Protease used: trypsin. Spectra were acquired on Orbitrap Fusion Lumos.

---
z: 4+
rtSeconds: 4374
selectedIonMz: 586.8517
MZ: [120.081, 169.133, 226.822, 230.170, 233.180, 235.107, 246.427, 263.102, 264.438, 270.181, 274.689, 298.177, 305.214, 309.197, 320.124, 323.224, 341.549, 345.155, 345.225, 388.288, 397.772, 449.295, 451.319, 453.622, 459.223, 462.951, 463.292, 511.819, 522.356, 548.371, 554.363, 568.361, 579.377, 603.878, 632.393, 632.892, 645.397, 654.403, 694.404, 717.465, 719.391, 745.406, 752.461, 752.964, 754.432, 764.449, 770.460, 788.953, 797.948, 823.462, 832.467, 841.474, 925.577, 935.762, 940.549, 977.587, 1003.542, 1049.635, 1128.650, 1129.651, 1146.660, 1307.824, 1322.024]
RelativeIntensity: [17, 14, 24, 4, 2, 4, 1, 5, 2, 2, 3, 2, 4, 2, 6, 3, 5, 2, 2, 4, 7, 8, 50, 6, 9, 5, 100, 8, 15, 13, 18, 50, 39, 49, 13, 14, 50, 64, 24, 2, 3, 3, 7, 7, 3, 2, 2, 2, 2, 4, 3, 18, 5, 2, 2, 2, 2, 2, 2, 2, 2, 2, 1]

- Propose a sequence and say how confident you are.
  1. [+304.2071]-K[+304.2071]GMPIATPVFDGAK[+304.2071] (confidence 99%)

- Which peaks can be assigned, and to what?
  120.08 is imm F | 235.11 is int FD-CO | 263.10 is int FD | 298.18 is int TPV | 305.21 is cleaved tag | 320.12 is int FDG | 397.77 is b2++ | 451.32 is y1+ | 459.22 is int PVFD | 463.29 is b3++ | 511.82 is b4++ | 522.36 is y2+ | 568.36 is b5++ | 579.38 is y3+ | 603.88 is b6++ | 645.40 is b7-H2O++ | 654.40 is b7++ | 694.40 is y4+ | 752.46 is b9++ | 752.96 is b9++ isotope | 823.46 is y5-H2O+ | 841.47 is y5+ | 925.58 is b3+ | 940.55 is y6+

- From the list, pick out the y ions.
  y1, y2, y3, y4, y5 and y6.

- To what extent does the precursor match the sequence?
  Error -1.2 ppm vs. calculated m/z 586.8524.